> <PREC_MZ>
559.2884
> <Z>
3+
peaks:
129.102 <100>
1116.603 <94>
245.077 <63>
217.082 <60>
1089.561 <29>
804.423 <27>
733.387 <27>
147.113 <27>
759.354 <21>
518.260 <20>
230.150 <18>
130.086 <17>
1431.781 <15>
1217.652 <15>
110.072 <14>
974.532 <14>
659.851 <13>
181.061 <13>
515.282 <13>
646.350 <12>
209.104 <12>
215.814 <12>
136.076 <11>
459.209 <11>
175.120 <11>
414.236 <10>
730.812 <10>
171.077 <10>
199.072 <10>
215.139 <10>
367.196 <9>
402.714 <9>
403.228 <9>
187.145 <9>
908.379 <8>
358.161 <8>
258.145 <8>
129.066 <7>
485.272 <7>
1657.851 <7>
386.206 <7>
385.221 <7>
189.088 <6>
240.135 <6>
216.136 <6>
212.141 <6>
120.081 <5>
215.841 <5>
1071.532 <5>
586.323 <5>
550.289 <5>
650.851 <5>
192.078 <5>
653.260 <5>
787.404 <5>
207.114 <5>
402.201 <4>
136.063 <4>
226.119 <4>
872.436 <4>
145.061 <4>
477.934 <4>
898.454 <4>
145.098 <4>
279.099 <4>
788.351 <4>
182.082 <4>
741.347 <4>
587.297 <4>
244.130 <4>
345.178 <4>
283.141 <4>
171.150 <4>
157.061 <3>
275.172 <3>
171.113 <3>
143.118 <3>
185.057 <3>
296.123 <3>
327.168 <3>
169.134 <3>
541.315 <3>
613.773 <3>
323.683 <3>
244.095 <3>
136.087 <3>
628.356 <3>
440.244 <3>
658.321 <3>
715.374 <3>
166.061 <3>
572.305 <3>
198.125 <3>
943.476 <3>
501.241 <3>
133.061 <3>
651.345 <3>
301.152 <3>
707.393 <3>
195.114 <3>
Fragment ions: {"y1 +K": 147.113, "y2 +Q": 275.172, "y3 +Q": 403.228, "y4 +D": 518.260, "y5 +K": 646.350, "y5++": 323.683, "y6 +S": 733.387, "y6++": 367.196, "y7 +A": 804.423, "y7++": 402.714, "y9 +GI": 974.532, "y10 +N[Deamidated]": 1089.561, "y11 +K": 1217.652, "y12++ +T": 659.851, "y13 +L": 1431.781, "y13+++": 477.934, "b2 +DE": 245.077, "b3 +L": 358.161, "b4 +T": 459.209, "b5 +K": 587.297, "b7 +N[Deamidated]G": 759.354, "b8 +I": 872.436, "b9 +A": 943.476, "y1-H2O": 129.102, "y1-NH3": 130.086, "y2-NH3": 258.145, "y3-H2O": 385.221, "y3-NH3": 386.206, "y6-H2O": 715.374, "y7-NH3": 787.404, "y12-H2O++": 650.851, "y12-NH3++": 651.345, "y13-H2O++": 707.393, "b7-H2O": 741.347, "a2": 217.082, "internal GI-CO": 143.118, "internal GI": 171.113, "internal LT-CO": 187.145, "internal SK-H2O": 198.125, "internal TK-H2O": 212.141, "internal LT": 215.139, "internal SK": 216.136, "internal TK": 230.150, "internal DQ": 244.095, "internal KN[Deamidated]": 244.130, "internal KN[Deamidated]G": 301.152, "internal TKN[Deamidated]-H2O": 327.168, "internal TKN[Deamidated]": 345.178, "internal TKN[Deamidated]G": 402.201, "internal KN[Deamidated]GI": 414.236}
Plausible peptides:
* DELTKN[Deamidated]GIASKDQQK (confidence 0.99)
Modified residues: deamidation on N6 | Molecular formula: C69H118N20O28 | Precursor error: +0.6 ppm | Share of listed intensity explained: 64% | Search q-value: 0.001 | Taxon: Mus musculus | Residues whose order the peaks leave open: D1-E2

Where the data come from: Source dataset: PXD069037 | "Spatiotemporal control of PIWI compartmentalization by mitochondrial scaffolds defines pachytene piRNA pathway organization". The biological source of the sample is Mus musculus. Sample conditions: material: testis; genotype: wild type; time: adult; extract: immunoprecipitate. Digest: trypsin. Acquisition was done on Q Exactive. Peaks come from MaxQuant's processed lists, in which most multiply charged fragments are given as 1+.